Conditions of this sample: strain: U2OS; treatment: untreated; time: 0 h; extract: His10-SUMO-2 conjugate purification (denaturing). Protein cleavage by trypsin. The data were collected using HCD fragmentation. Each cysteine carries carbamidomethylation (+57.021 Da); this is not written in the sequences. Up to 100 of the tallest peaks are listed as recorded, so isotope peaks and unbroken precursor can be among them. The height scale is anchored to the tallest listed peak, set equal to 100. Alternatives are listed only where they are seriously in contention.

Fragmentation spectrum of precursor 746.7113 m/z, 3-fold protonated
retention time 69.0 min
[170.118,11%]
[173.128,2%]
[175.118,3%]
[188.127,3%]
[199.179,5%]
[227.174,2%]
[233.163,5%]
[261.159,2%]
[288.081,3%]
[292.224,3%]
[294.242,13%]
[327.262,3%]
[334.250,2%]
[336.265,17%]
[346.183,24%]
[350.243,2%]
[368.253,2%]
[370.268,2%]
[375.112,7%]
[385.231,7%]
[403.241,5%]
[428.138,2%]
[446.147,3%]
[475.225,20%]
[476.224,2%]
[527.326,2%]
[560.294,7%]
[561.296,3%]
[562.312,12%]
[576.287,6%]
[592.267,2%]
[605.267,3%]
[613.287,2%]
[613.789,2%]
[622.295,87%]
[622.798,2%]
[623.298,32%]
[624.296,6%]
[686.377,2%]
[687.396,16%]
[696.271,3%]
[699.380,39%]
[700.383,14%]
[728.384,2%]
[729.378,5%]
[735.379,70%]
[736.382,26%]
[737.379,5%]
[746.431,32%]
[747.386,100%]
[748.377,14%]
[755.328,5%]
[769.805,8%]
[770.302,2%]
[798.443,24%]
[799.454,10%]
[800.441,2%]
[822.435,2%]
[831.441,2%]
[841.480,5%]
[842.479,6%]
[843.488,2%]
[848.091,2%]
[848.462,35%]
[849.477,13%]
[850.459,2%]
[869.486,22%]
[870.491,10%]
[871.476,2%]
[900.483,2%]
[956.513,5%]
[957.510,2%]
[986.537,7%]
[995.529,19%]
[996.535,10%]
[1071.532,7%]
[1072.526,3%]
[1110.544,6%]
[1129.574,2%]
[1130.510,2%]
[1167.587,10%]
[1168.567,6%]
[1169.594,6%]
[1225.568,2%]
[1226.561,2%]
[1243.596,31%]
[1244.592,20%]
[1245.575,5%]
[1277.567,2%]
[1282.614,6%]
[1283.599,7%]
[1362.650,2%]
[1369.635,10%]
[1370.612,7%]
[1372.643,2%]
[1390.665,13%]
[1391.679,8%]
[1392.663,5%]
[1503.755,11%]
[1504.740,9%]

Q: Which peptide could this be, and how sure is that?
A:
#1 IRSLGGDVASDGDFLIFEGNR | high, 99%

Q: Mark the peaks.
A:
175.118 y1
199.179 int. LI-CO
227.174 int. LI
233.163 int. FL-CO
261.159 int. FL
288.081 int. DGD
346.183 y3
375.112 int. SDGD
475.225 y4
476.224 y4 13C
527.326 b5
605.267 y5-NH3
613.287 b13-H2O²⁺
613.789 b13-NH3²⁺
622.295 y5
623.298 y5 13C
624.296 y5 13C2
699.380 b7
700.383 b7 13C
735.379 y6
736.382 y6 13C
737.379 y6 13C2
798.443 b8
799.454 b8 13C
831.441 y7-NH3
848.462 y7
869.486 b9
870.491 b9 13C
956.513 b10
957.510 b10 13C
995.529 y8
996.535 y8 13C
1071.532 b11
1072.526 b11 13C
1110.544 y9
1167.587 y10
1225.568 b13-H2O
1226.561 b13-H2O 13C
1243.596 b13
1244.592 b13 13C
1282.614 y11
1369.635 y12
1372.643 b14-H2O
1390.665 b14
1391.679 b14 13C
1503.755 b15

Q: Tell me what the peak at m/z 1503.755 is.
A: Ion b15 is the peak at m/z 1503.755: the first 15 residues (IRSLGGDVASDGDFL), charge 1+.

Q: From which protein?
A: Transcription elongation factor SPT5 (SUPT5H, O00267), residues 345 to 365.

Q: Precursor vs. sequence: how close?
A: Taking 746.7098 as the calculated m/z, the error equals +2.0 ppm.

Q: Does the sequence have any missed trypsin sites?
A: The peptide has 1, after R2.